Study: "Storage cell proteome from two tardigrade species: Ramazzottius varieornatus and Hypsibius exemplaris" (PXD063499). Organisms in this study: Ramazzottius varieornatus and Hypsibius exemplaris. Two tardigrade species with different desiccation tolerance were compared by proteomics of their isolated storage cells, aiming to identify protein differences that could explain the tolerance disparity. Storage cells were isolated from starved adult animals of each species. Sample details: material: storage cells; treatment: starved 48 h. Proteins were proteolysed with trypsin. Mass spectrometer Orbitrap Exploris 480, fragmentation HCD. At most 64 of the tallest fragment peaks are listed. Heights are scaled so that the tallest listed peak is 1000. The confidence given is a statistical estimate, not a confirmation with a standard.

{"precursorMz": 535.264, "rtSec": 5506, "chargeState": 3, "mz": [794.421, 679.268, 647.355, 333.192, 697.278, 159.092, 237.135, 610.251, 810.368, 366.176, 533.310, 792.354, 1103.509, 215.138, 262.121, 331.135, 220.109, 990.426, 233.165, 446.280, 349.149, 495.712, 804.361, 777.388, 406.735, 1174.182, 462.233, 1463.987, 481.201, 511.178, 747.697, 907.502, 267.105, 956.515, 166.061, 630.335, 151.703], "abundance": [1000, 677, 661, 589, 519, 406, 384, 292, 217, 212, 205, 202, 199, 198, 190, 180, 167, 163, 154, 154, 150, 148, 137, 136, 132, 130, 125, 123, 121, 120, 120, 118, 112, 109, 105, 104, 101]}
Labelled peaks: y2 333.192, y3 446.280, y4 533.310, y5 647.355, y6 794.421, y7 907.502, b2 237.135, b3 366.176, b4 481.201, b5 610.251, b6 697.278, b6^2 349.149, b7 810.368, y5-NH3 630.335, y6-NH3 777.388, b6-H2O 679.268, b7-H2O 792.354, int. FN 262.121, int. SLFN 462.233, int. HEDE 511.178, Imm-W 159.092
Rank 1: VHEDESLFNSLWK, very high
Mods: none
Calculated monoisotopic mass: 1602.7678 Da
Explained intensity: 74%
Bond coverage: 10 of 12
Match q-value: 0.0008
Organism: Ramazzottius varieornatus
Precursor neutral mass: 1602.770 Da
Specificity: one end was not made by the enzyme